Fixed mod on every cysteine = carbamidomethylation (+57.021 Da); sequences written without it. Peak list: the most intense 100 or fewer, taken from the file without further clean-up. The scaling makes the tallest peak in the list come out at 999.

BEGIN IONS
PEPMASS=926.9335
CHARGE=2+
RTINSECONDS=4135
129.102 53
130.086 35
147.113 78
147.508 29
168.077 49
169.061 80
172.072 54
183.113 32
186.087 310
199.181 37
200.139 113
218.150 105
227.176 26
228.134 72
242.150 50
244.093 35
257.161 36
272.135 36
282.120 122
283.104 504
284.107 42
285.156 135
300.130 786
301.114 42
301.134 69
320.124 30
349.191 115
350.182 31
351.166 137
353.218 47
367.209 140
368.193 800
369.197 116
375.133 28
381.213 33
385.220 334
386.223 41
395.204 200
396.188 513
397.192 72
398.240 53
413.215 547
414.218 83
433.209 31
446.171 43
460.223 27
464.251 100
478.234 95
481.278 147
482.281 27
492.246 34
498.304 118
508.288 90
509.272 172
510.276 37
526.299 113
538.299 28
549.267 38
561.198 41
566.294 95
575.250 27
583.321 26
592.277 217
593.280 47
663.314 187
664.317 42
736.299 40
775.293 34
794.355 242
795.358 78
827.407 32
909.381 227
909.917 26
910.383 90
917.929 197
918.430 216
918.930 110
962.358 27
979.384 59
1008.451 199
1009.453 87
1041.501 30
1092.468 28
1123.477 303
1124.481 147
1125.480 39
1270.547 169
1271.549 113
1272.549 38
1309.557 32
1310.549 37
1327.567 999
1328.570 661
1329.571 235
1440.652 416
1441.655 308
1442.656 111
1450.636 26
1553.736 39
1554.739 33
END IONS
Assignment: QGNIIGFDVDMANEMAK (99%)
PTMs: none
Calculated mass: 1851.8495 Da
Mass error: +1.6 ppm
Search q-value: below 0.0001
Source protein: Glutamine-binding periplasmic protein (SMUL_0182, A0AA86AJM3)
Location: 55-71
Observed mass: 1851.852 Da
Order not fixed by the main ion series: Q1-G2
Fragment annotation:
y1	147.113
y2	218.150
y3	349.191
y4	478.234
y5	592.277
y6	663.314
y7	794.355
y8	909.381
y9	1008.451
y10	1123.477
y11	1270.547
y12	1327.567
y13	1440.652
y14	1553.736
b2	186.087
b3	300.130
b4	413.215
b5	526.299
b6	583.321
y1-H2O	129.102
y1-NH3	130.086
y2-H2O	200.139
y4-H2O	460.223
y5-NH3	575.250
y12-H2O	1309.557
y12-NH3	1310.549
b2-H2O	168.077
b2-NH3	169.061
b3-H2O	282.120
b3-NH3	283.104
b4-H2O	395.204
b4-NH3	396.188
b5-H2O	508.288
b5-NH3	509.272
b6-NH3	566.294
b8-H2O	827.407
b10-H2O	1041.501
a3	272.135
a4	385.220
a5	498.304
prec-H2O++	917.929
internal GN	172.072
internal II-CO	199.181
internal II	227.176
internal NI	228.134
internal NE	244.093
internal GNI	285.156
internal GFD	320.124
internal NEM	375.133
internal GNII	398.240
internal IGFD	433.209
internal MANE	446.171
b3-NH3 isotope	284.107
b3 isotope	301.134
a4 isotope	386.223
b4-NH3 isotope	397.192
b4 isotope	414.218
b5-NH3 isotope	510.276
y5 isotope	593.280
y6 isotope	664.317
y7 isotope	795.358
y8 isotope	910.383
prec-H2O++ isotope	918.430
prec-H2O++ 2nd isotope	918.930
y9 isotope	1009.453
y10 isotope	1124.481
y10 2nd isotope	1125.480
y11 isotope	1271.549
y11 2nd isotope	1272.549
y12 isotope	1328.570
y12 2nd isotope	1329.571
y13 isotope	1441.655
y13 2nd isotope	1442.656
y14 isotope	1554.739

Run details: Species in the dataset: Sulfurospirillum multivorans and Sulfurospirillum cavolei NBRC 109482. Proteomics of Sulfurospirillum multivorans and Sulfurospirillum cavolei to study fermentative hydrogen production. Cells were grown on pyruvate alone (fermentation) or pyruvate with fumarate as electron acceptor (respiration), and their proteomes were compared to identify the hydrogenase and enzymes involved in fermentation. Sample conditions: material: cells; extract: crude extract, short SDS gel cleanup. Enzyme used for proteolysis: trypsin. Precursors were fragmented using HCD; instrument: Orbitrap Fusion.